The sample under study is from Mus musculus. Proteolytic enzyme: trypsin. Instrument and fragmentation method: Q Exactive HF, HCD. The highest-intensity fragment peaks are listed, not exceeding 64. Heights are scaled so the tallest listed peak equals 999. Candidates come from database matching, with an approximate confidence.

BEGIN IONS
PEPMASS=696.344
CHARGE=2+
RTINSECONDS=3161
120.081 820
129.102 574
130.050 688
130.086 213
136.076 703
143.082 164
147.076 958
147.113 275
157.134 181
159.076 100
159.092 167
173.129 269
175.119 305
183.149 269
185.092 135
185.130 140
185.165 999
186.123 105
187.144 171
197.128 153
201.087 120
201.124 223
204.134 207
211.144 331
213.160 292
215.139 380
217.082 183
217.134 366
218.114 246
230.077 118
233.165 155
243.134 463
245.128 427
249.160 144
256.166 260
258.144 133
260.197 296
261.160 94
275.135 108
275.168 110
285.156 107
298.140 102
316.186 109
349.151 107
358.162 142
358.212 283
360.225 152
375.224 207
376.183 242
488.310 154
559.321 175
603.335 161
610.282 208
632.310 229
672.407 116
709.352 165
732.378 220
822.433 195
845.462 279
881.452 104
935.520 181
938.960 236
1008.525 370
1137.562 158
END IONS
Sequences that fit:
1) GGDFLEGNIITGAQ, probability 0.70
Observed mass: 1390.673 Da
Peak annotations: y1 at 147.076, y2 at 218.114, y3 at 275.135, y4 at 376.183, b3 at 230.077, y1-NH3 at 130.050, y2-NH3 at 201.087, internal GNI at 285.156, immonium F at 120.081